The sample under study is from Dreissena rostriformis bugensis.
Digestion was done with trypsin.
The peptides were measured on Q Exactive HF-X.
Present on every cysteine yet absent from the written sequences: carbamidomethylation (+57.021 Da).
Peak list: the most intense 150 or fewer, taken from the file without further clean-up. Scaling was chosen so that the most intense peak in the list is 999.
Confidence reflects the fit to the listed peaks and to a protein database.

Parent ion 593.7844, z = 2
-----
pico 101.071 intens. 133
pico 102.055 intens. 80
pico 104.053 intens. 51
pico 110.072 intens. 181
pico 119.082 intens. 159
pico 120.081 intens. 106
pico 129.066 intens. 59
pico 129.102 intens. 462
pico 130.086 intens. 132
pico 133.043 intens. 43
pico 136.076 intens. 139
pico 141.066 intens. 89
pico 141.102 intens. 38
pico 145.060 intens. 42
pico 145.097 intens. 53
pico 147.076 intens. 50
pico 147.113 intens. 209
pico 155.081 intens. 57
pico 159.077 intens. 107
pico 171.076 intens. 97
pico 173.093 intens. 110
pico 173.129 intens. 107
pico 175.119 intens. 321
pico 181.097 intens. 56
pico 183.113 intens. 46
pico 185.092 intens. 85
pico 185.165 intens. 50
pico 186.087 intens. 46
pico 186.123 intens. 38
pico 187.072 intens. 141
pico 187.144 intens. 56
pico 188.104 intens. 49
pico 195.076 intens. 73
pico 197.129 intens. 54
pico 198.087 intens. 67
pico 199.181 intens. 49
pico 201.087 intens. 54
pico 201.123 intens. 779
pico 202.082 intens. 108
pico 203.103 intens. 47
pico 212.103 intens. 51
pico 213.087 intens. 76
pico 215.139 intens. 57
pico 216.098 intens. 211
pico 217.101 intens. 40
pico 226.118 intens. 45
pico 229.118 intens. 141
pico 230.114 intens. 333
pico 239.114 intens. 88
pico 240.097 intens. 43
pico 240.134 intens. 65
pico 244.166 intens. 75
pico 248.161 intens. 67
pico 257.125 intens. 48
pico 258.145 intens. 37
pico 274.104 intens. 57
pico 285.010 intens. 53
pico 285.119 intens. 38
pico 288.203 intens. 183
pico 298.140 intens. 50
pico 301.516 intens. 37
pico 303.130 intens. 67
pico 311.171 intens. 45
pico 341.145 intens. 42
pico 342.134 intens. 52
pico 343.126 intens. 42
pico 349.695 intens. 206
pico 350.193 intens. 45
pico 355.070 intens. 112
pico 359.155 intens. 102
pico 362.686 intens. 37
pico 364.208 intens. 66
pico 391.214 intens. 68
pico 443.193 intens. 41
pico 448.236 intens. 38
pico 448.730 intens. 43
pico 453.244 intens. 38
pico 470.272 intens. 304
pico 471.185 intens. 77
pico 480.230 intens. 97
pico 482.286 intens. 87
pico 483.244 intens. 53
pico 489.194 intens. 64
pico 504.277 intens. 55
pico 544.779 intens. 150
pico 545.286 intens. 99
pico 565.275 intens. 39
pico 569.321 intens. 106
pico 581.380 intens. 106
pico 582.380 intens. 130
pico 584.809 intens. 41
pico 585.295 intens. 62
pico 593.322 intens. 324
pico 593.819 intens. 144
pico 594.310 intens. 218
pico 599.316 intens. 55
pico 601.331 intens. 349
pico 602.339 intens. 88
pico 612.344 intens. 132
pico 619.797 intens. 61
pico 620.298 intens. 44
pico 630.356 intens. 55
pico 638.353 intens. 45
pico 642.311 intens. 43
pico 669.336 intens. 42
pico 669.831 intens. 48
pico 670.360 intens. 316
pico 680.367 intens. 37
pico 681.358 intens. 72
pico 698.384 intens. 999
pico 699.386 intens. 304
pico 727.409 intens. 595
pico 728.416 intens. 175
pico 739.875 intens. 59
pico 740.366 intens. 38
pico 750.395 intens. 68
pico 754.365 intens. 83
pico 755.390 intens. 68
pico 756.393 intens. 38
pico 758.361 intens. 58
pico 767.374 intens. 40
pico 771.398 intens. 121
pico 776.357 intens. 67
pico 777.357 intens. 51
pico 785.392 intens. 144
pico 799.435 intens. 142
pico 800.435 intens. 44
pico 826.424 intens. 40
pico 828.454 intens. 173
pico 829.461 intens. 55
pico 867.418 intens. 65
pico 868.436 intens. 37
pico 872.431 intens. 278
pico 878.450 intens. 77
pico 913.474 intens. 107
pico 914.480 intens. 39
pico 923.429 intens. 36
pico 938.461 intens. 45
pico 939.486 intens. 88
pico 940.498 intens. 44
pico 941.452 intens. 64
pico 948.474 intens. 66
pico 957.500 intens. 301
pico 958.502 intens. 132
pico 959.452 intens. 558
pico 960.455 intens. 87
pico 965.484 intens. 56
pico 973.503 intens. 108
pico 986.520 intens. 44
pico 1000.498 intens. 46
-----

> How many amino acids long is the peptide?
11 residues.

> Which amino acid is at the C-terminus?
R (arginine).

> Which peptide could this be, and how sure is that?
ADSNTPPSELR
Reliability: fairly high

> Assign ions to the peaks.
{"175.119": "y1", "288.203": "y2", "504.277": "y4", "601.331": "y5", "698.384": "y6", "349.695": "y6(2+)", "799.435": "y7", "913.474": "y8", "1000.498": "y9", "187.072": "b2", "274.104": "b3", "489.194": "b5", "680.367": "y6-18", "681.358": "y6-17", "391.214": "y7-18(2+)", "448.236": "y8-18(2+)", "448.730": "y8-17(2+)", "471.185": "b5-18", "159.077": "a2", "285.119": "int. SNT-18", "303.130": "int. SNT", "102.055": "immonium E", "350.193": "y6(2+) iso1", "602.339": "y5 iso1", "699.386": "y6 iso1", "800.435": "y7 iso1", "914.480": "y8 iso1"}
Another precursor seems to contribute: DISSDTSGHLR [z=2] - b2 229.118, y4 482.286, y6 670.360, y7 785.392, y9 959.452